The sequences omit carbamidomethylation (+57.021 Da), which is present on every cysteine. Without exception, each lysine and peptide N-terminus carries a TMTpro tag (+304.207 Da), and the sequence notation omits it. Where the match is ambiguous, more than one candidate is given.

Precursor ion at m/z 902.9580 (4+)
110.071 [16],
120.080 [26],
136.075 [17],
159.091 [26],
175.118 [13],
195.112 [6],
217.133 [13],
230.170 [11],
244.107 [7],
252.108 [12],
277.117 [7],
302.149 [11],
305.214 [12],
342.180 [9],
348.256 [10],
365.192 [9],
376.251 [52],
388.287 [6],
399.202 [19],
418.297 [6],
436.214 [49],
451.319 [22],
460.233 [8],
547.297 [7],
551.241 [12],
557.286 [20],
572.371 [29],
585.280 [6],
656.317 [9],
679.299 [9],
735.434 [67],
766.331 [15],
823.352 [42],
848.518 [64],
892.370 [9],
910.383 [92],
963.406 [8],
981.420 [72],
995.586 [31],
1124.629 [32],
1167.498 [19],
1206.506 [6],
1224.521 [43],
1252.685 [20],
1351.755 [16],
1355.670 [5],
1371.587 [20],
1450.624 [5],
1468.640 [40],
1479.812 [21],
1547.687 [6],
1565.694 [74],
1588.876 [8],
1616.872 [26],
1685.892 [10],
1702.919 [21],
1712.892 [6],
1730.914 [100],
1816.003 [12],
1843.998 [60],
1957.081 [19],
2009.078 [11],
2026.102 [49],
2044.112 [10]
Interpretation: APVYLFEQVQHNLLSPPFGWASGSQDSSSR - secure
Mods: only the fixed ones; Chemical formula: C157[13C]7H243N41[15N]2O49; Mass error: +0.2 ppm; Explained intensity: 92%; Backbone bonds with an ion: 26 of 29; Precursor neutral mass: 3607.803 Da
Fragment ions:
* 175.118 = y1
* 436.214 = y4
* 551.241 = y5
* 679.299 = y6
* 766.331 = y7
* 823.352 = y8
* 910.383 = y9
* 981.420 = y10
* 1167.498 = y11
* 1224.521 = y12
* 1371.587 = y13
* 1468.640 = y14
* 1565.694 = y15
* 376.251 = b1
* 572.371 = b3
* 735.434 = b4
* 848.518 = b5
* 995.586 = b6
* 1124.629 = b7
* 1252.685 = b8
* 1351.755 = b9
* 1479.812 = b10
* 1616.872 = b11
* 1730.914 = b12
* 1843.998 = b13
* 1957.081 = b14
* 2044.112 = b15
* 892.370 = y9-18
* 963.406 = y10-18
* 1206.506 = y12-18
* 1450.624 = y14-18
* 1547.687 = y15-18
* 1712.892 = b12-18
* 2026.102 = b15-18
* 348.256 = a1
* 1588.876 = a11
* 1702.919 = a12
* 1816.003 = a13
* 195.112 = internal PP
* 244.107 = internal GW
* 252.108 = internal HN
* 277.117 = internal FE
* 302.149 = internal PFG
* 342.180 = internal PPF
* 365.192 = internal VQH
* 399.202 = internal PPFG
* 585.280 = internal PPFGW
* 656.317 = internal PPFGWA
* 110.071 = imm H
* 120.080 = imm F
* 136.075 = imm Y
* 159.091 = imm W
* 305.214 = cleaved tag

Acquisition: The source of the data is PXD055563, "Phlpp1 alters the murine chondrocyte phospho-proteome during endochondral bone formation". Organism: Mus musculus. The sample: material: chondrocytes; extract: total protein (unenriched); fraction: 10. Protein digestion was performed with trypsin. The instrument was Orbitrap Fusion Lumos.